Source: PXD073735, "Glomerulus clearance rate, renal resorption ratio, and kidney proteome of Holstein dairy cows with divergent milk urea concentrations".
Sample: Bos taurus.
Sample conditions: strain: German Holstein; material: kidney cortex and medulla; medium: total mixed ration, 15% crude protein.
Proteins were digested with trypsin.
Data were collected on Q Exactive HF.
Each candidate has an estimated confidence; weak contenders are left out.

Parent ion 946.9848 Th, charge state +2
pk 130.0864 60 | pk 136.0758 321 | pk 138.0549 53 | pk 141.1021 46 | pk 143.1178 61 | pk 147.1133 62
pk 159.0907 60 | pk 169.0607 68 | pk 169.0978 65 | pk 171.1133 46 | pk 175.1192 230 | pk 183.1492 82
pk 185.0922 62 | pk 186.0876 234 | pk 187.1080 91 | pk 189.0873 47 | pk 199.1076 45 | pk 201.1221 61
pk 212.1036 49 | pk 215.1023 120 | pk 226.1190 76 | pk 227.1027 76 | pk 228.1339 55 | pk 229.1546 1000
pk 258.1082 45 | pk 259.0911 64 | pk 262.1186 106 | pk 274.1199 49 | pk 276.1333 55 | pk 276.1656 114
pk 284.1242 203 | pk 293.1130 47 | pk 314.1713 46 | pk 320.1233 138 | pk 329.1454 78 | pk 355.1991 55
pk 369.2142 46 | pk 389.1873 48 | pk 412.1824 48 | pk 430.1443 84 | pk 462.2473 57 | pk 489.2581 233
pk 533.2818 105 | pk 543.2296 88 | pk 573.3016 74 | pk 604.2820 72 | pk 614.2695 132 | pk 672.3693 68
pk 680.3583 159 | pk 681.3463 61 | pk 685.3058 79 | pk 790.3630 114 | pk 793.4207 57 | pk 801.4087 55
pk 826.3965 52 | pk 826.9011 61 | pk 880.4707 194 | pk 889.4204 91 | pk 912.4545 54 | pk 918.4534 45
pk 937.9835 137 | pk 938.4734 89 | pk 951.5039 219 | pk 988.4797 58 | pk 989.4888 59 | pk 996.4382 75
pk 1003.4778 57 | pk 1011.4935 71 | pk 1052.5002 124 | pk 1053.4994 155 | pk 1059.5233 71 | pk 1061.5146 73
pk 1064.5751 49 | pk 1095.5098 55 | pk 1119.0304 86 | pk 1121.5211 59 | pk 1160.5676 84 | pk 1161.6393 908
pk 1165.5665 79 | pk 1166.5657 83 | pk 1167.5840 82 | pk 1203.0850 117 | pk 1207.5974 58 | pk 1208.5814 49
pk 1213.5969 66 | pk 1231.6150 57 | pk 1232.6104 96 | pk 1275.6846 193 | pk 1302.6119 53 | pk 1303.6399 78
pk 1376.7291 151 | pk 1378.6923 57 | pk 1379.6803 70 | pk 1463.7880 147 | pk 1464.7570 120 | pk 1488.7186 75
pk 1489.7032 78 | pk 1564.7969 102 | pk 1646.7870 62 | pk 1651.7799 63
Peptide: GQE[Methyl]TSTNPIASIFAWTR - good, 90%
PTMs: methylation on E3; Bond coverage: 16 of 16; Protein match: Isocitrate dehydrogenase [NADP] (IDH1, A0A140T8A5); Protein positions: 322-338
Fragment assignments:
ion	m/z
immonium W	159.0907
b2-17	169.0607
y1	175.1192
b2	186.0876
y2	276.1656
b3	329.1454
int(PIAS)	369.2142
b4-18	412.1824
y3	462.2473
y4	533.2818
y5	680.3583
y6	793.4207
y7	880.4707
y16^2	918.4534
p-18^2	937.9835
p-17^2	938.4734
y8	951.5039
y9	1064.5751
y10	1161.6393
b12	1213.5969
y11	1275.6846
y12	1376.7291
y13	1463.7880
y14	1564.7969